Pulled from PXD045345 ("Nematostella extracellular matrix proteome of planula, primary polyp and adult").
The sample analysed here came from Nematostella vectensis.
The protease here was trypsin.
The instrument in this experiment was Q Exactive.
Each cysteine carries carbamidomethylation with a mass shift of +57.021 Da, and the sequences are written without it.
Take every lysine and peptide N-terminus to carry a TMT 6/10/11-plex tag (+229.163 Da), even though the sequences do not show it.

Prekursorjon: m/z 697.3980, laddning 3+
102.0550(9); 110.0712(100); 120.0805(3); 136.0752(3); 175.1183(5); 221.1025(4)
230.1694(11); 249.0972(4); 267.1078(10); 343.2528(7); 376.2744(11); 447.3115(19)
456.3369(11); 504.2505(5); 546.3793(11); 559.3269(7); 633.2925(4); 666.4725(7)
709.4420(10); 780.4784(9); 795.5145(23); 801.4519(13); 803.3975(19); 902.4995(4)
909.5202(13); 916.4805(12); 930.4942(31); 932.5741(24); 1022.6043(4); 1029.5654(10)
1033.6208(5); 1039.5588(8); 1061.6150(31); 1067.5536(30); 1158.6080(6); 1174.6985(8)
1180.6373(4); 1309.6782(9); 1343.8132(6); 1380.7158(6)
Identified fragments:
m/z 102.0550: imm E
m/z 110.0712: imm H
m/z 175.1183: y1
m/z 230.1694: whole tag
m/z 249.0972: int(EH-H2O)
m/z 267.1078: int(EH)
m/z 343.2528: b1
m/z 456.3369: b2
m/z 504.2505: y5
m/z 633.2925: y6
m/z 666.4725: b4
m/z 795.5145: b5
m/z 803.3975: y8
m/z 916.4805: y9
m/z 932.5741: b6
m/z 1029.5654: y10
m/z 1033.6208: a7
m/z 1061.6150: b7
m/z 1158.6080: y11
m/z 1174.6985: b8
First choice: ILPIEHELLGIEASGNR, probability 99%
Mods: only the fixed ones
Molecular formula: C90[13C]4H157N24[15N]O28
Calculated monoisotopic mass: 2089.1734 Da
Share of listed intensity explained: 60%
Backbone bonds with an ion: 11 of 16
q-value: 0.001
From protein: Acyl-CoA dehydrogenase family member 10 (NEMVEDRAFT_v1g102677, A7S305)
Species: Nematostella vectensis
Measured neutral mass: 2089.172 Da
Termini: one end was not made by the enzyme
Order not shown by the fragments: P3-I4, G10-I11, A13-N16